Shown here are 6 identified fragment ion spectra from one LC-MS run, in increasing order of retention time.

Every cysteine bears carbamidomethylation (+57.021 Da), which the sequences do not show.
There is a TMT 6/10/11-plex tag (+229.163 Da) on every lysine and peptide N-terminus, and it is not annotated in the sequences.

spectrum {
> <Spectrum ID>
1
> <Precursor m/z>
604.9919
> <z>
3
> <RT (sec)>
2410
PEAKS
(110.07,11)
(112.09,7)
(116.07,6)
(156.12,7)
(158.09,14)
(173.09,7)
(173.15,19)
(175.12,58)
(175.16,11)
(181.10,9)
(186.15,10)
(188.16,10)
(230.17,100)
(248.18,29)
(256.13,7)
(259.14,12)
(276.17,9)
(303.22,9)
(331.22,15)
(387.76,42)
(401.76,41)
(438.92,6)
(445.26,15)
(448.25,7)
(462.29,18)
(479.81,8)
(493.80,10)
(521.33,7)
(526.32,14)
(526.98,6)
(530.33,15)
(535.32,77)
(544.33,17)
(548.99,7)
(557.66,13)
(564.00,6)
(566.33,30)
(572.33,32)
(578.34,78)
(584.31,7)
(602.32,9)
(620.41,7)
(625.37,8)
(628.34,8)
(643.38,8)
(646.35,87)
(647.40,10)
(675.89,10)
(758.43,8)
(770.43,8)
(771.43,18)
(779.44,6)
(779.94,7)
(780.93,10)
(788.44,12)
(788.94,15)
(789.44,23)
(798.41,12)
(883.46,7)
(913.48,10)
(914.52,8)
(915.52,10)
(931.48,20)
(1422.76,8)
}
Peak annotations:
| m/z | ion |
|---|---|
| 175.12 | y1 |
| 276.17 | y2 |
| 448.25 | y4 |
| 646.35 | y6 |
| 331.22 | b1 |
| 445.26 | b2 |
| 401.76 | b3++ |
| 493.80 | b5++ |
| 584.31 | b6++ |
| 158.09 | y1-NH3 |
| 259.14 | y2-NH3 |
| 628.34 | y6-H2O |
| 913.48 | y9-H3PO4 |
| 535.32 | b6-H3PO4++ |
| 303.22 | a1 |
| 572.33 | parent-H3PO4+++ |
| 112.09 | imm R-NH3 |
| 230.17 | intact tag |
Sequence: TNKPST(ph)PTTATR
Assignment confidence: fairly high
PTMs: phosphorylation on T6
Elemental formula: C68[13C]8H132N19[15N]2O27P
From protein: Spastin (SPAST, Q9UBP0)

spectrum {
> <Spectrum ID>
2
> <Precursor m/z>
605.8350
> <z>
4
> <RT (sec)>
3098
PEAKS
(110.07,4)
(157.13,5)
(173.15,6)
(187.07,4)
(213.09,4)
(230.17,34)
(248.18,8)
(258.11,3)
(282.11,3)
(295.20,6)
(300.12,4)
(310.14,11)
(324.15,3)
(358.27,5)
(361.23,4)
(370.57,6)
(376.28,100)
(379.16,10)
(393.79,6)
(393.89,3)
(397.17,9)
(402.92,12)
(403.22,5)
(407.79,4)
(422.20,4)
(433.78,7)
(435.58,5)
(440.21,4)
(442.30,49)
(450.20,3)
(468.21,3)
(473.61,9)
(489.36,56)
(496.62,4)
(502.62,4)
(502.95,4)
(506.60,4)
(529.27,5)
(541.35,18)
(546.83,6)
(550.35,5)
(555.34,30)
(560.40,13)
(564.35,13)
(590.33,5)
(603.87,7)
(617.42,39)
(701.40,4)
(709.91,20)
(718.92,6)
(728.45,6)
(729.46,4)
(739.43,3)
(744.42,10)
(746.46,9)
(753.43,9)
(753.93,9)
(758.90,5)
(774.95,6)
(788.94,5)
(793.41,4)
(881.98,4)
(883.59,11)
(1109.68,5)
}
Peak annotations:
| m/z | ion |
|---|---|
| 376.28 | y1 |
| 489.36 | y2 |
| 560.40 | y3 |
| 617.42 | y4 |
| 746.46 | y5 |
| 407.79 | b3++ |
| 403.22 | b6+++ |
| 435.58 | b7+++ |
| 758.90 | b9++ |
| 728.45 | y5-H2O |
| 883.59 | b4-H3PO4 |
| 442.30 | b4-H3PO4++ |
| 1109.68 | b6-H3PO4 |
| 555.34 | b6-H3PO4++ |
| 603.87 | b7-H3PO4++ |
| 709.91 | b9-H3PO4++ |
| 753.43 | b10-H3PO4++ |
| 793.41 | b10-H2O++ |
| 788.94 | b11-H3PO4++ |
| 881.98 | b13-H3PO4++ |
| 187.07 | internal-EG |
| 213.09 | internal-PD |
| 258.11 | internal-AEG |
| 282.11 | internal-PDS-H2O |
| 300.12 | internal-PDS |
| 310.14 | internal-PPD |
| 324.15 | internal-PEP |
| 397.17 | internal-PPDS |
| 468.21 | internal-PPDSA |
| 230.17 | intact tag |
| 753.93 | b10-H3PO4++ 13C |
Sequence: RKAS(ph)PEPPDSAEGALK
Assignment confidence: high
PTMs: phosphorylation on S4
Elemental formula: C94[13C]12H178N24[15N]3O34P
From protein: Probable E3 ubiquitin-protein ligase IRF2BPL (IRF2BPL, Q9H1B7)

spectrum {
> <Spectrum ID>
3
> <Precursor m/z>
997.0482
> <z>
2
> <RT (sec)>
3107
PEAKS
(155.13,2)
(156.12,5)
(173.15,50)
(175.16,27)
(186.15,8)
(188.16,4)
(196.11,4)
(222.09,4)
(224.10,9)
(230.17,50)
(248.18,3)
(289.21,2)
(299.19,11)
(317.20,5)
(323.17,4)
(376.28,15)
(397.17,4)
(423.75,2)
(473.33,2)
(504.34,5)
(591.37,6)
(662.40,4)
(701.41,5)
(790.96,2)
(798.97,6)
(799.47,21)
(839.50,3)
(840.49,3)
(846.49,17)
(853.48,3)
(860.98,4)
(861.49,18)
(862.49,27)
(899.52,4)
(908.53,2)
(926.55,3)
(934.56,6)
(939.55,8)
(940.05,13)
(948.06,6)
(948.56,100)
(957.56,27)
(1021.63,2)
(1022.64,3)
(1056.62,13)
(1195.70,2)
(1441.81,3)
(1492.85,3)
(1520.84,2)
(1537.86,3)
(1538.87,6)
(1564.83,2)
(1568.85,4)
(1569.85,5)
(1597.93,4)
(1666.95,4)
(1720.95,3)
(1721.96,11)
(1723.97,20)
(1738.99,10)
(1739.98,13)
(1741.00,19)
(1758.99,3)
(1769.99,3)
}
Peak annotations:
| m/z | ion |
|---|---|
| 376.28 | y1 |
| 504.34 | y2 |
| 591.37 | y3 |
| 662.40 | y4 |
| 846.49 | y6 |
| 1056.62 | y8 |
| 798.97 | y13++ |
| 397.17 | b1 |
| 1195.70 | y9-NH3 |
| 839.50 | b6-H3PO4 |
| 948.06 | parent-H3PO4++ |
| 230.17 | intact tag |
Sequence: S(ph)PVSTRPLPSASQK
Assignment confidence: fairly high
PTMs: phosphorylation on S1
Elemental formula: C78[13C]8H148N21[15N]2O28P
From protein: Protein LSM14 homolog A (LSM14A, Q8ND56)

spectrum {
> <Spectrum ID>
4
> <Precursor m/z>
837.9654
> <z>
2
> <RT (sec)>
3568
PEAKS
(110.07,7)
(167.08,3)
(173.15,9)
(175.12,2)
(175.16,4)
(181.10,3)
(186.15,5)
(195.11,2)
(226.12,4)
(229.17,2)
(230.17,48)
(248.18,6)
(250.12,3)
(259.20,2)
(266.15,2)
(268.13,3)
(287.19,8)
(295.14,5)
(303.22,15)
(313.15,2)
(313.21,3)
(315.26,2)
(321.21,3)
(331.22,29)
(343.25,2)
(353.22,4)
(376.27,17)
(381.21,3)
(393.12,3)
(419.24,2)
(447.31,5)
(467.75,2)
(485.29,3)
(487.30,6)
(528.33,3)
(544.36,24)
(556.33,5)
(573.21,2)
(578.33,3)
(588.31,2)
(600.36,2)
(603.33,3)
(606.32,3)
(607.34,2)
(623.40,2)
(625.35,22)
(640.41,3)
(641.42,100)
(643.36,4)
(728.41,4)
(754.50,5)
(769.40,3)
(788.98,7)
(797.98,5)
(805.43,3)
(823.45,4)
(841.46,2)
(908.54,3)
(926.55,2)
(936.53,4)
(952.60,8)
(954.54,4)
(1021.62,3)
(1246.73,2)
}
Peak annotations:
| m/z | ion |
|---|---|
| 376.27 | y1 |
| 447.31 | y2 |
| 544.36 | y3 |
| 641.42 | y4 |
| 754.50 | y5 |
| 952.60 | y7 |
| 331.22 | b1 |
| 556.33 | b3 |
| 623.40 | y4-H2O |
| 1021.62 | y8-H3PO4 |
| 1246.73 | y10-H3PO4 |
| 625.35 | b4-H3PO4 |
| 823.45 | b6-H3PO4 |
| 936.53 | b7-H3PO4 |
| 303.22 | a1 |
| 528.33 | a3 |
| 788.98 | parent-H3PO4++ |
| 195.11 | internal-PP |
| 226.12 | internal-PQ |
| 266.15 | internal-PPA |
| 393.12 | internal-PQS(ph) |
| 230.17 | intact tag |
Sequence: TPQS(ph)PTLPPAK
Assignment confidence: fairly high
Alternative assignments: TPQSPT(ph)LPPAK (very low)
Too few site-determining ions to place the modification firmly.
PTMs: phosphorylation on S4
Elemental formula: C67[13C]8H126N15[15N]2O23P
From protein: Coxsackievirus and adenovirus receptor (CXADR, P78310)

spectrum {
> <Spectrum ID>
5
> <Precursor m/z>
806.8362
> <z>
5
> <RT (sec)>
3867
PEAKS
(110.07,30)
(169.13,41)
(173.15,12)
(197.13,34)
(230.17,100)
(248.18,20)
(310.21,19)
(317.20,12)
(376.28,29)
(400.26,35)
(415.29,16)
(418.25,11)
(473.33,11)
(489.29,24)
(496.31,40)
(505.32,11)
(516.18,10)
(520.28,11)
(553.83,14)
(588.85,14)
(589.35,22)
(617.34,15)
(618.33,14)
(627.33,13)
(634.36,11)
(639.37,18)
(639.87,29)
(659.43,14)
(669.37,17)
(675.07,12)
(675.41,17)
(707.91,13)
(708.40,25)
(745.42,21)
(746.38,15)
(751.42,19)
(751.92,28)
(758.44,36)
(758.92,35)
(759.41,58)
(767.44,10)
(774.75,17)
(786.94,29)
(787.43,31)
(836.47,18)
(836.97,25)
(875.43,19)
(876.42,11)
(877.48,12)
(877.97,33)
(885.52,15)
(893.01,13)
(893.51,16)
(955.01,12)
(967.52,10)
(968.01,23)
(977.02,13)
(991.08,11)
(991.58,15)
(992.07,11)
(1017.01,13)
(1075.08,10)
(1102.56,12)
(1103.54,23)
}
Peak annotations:
| m/z | ion |
|---|---|
| 376.28 | y1 |
| 505.32 | y2 |
| 634.36 | y3 |
| 496.31 | y4++ |
| 588.85 | y6++ |
| 639.37 | y7++ |
| 707.91 | y8++ |
| 751.42 | y9++ |
| 786.94 | y10++ |
| 836.47 | y11++ |
| 893.01 | y12++ |
| 991.08 | y14++ |
| 317.20 | b1 |
| 418.25 | b2 |
| 489.29 | b3 |
| 617.34 | b4 |
| 1102.56 | b8 |
| 758.92 | b10++ |
| 877.48 | b13-H3PO4++ |
| 1017.01 | b15-NH3++ |
| 589.35 | a4 |
| 310.21 | internal-PVI |
| 110.07 | imm H |
| 230.17 | intact tag |
| 751.92 | y9++ 13C |
| 759.41 | b10++ 13C |
| 787.43 | y10++ 13C |
| 836.97 | y11++ 13C |
| 893.51 | y12++ 13C |
| 991.58 | y14++ 13C |
Sequence: STAQQELDGKPAS(ph)PTPVIVASHTANKEEK
Assignment confidence: fairly high
Alternative assignments: STAQQELDGKPASPT(ph)PVIVASHTANKEEK (very low)
Too few site-determining ions to place the modification firmly.
PTMs: phosphorylation on S13
Elemental formula: C161[13C]16H294N41[15N]4O58P
From protein: Coatomer subunit beta' (COPB2, P35606)

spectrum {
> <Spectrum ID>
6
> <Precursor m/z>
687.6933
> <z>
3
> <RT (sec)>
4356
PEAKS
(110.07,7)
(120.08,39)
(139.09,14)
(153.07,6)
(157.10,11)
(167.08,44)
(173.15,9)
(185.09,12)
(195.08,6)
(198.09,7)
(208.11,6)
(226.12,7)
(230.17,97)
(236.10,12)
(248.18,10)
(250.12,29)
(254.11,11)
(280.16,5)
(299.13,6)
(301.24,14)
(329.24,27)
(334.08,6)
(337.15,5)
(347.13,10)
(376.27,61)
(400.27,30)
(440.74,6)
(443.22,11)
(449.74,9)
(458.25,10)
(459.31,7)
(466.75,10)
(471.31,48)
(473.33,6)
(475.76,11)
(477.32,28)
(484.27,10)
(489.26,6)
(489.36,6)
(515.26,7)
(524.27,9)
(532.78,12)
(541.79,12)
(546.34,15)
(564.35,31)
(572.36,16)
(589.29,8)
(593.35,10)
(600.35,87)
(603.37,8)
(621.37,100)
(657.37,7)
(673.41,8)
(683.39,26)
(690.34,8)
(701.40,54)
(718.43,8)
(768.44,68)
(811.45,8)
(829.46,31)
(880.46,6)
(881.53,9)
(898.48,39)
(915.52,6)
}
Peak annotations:
| m/z | ion |
|---|---|
| 376.27 | y1 |
| 477.32 | y2 |
| 564.35 | y3 |
| 621.37 | y4 |
| 768.44 | y5 |
| 881.53 | y6 |
| 329.24 | b1 |
| 400.27 | b2 |
| 471.31 | b3 |
| 600.35 | b4 |
| 701.40 | b5 |
| 829.46 | b6 |
| 459.31 | y2-H2O |
| 546.34 | y3-H2O |
| 603.37 | y4-H2O |
| 683.39 | b5-H2O |
| 811.45 | b6-H2O |
| 898.48 | b7-H3PO4 |
| 301.24 | a1 |
| 572.36 | a4 |
| 673.41 | a5 |
| 157.10 | internal-PS-CO |
| 167.08 | internal-PS-H2O |
| 185.09 | internal-PS |
| 589.29 | internal-PSLFGS |
| 120.08 | imm F |
| 230.17 | intact tag |
Sequence: VAAETQS(ph)PSLFGSTK
Assignment confidence: high
PTMs: phosphorylation on S7
Elemental formula: C82[13C]8H148N19[15N]2O31P
From protein: Nuclear pore complex protein Nup50 (NUP50, Q9UKX7)

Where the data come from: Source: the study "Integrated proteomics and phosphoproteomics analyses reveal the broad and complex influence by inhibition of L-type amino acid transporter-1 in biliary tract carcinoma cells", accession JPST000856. Taxon: Homo sapiens. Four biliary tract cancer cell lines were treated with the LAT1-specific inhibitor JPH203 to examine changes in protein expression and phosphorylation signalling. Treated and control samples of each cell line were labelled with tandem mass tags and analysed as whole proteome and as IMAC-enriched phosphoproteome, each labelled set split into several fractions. Sample details: strain: HuCCT1; material: biliary tract cancer cells; extract: IMAC phosphopeptide enrichment. Enzyme: trypsin. Spectra from Q Exactive.